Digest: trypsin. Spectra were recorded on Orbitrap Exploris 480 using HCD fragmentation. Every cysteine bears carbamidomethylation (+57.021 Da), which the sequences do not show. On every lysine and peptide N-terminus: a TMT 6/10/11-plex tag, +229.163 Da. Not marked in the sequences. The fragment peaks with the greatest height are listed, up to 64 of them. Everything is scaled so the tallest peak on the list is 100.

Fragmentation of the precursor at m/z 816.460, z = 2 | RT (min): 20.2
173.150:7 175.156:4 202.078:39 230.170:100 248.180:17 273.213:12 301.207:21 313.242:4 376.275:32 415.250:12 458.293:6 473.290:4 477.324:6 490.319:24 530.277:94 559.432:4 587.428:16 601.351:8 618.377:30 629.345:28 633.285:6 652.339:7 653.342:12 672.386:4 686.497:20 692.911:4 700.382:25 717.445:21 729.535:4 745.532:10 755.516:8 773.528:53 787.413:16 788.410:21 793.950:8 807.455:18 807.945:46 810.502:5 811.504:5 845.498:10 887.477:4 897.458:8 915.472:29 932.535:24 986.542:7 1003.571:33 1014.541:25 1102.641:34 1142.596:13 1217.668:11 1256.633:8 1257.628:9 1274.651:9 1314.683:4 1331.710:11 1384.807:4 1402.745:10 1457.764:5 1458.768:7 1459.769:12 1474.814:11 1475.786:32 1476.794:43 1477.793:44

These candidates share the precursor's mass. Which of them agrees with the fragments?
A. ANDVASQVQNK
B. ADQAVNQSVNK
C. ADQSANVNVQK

Option A: ANDVASQVQNK.

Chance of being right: 99%
Ions assigned: tag ion = 230.170, b3 = 530.277, parent-NH3^2 = 807.945, y8 = 1102.641, y7 = 1003.571, y1 = 376.275, y3 = 618.377, b7 = 915.472, b4 = 629.345, b5 = 700.382, b8 = 1014.541, y2 = 490.319, y6 = 932.535, y4 = 717.445, b1 = 301.207, parent-H2O^2 = 807.455, b6 = 787.413, b9 = 1142.596, b2 = 415.250, a1 = 273.213, y10 = 1331.710, y9 = 1217.668, y5 = 845.498, b10 isotope = 1257.628, b7-H2O = 897.458, y3-NH3 = 601.351, b10 = 1256.633, y7-NH3 = 986.542, a7 = 887.477, a5 = 672.386, y2-NH3 = 473.290, y10-NH3 = 1314.683